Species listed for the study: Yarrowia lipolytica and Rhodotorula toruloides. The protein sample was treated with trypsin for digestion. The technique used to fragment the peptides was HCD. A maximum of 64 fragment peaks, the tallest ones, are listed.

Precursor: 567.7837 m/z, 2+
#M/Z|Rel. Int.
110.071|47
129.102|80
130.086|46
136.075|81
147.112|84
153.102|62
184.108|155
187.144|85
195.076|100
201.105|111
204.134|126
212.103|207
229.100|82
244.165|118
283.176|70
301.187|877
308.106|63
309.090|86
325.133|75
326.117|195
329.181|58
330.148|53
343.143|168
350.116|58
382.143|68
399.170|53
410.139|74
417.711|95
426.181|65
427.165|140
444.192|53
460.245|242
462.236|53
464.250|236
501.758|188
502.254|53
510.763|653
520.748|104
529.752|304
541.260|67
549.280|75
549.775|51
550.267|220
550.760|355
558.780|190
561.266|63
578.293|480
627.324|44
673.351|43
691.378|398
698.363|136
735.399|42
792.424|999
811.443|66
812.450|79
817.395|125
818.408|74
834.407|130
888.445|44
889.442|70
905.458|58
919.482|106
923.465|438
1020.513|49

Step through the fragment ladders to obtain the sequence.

Precursor (2+) at m/z 567.7837: neutral mass 1133.553 Da.

y ladder as read from the C-terminus, with water plus a proton (19.018) as the base:
y1 147.112: +128.094 = K
y2 204.134: +57.022 = G
y3 301.187: +97.053 = P
y4 464.250: +163.063 = Y
y5 578.293: +114.043 = N
y6 691.378: +113.085 = L/I
y7 792.424: +101.046 = T
y8 923.465: +131.041 = M
y9 1020.513: +97.048 = P
Gap between the last y ion and the whole peptide (MH+): 114.05 = N

The b series goes from the N-terminus, and its starting value is a proton (1.007):
b2 212.103: +211.096 = a gap, perhaps N + P
b3 343.143: +131.040 = M
b4 444.192: +101.049 = T

NPMTINYPGK is the matched peptide, and its calculated mass is 1133.554 Da. The mass differences alone cannot distinguish L from I.

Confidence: almost certain, 99%
What each peak is:
  147.112 y1
  204.134 y2
  301.187 y3
  464.250 y4
  578.293 y5
  691.378 y6
  792.424 y7
  923.465 y8
  462.236 y8(2+)
  1020.513 y9
  510.763 y9(2+)
  212.103 b2
  343.143 b3
  444.192 b4
  129.102 y1-H2O
  130.086 y1-NH3
  283.176 y3-H2O
  561.266 y5-NH3
  905.458 y8-H2O
  501.758 y9-H2O(2+)
  502.254 y9-NH3(2+)
  195.076 b2-NH3
  325.133 b3-H2O
  326.117 b3-NH3
  426.181 b4-H2O
  427.165 b4-NH3
  184.108 a2
  558.780 precursor-H2O(2+)
  201.105 internal PM-CO
  229.100 internal PM
  329.181 internal TIN
  330.148 internal PMT
  136.075 immonium Y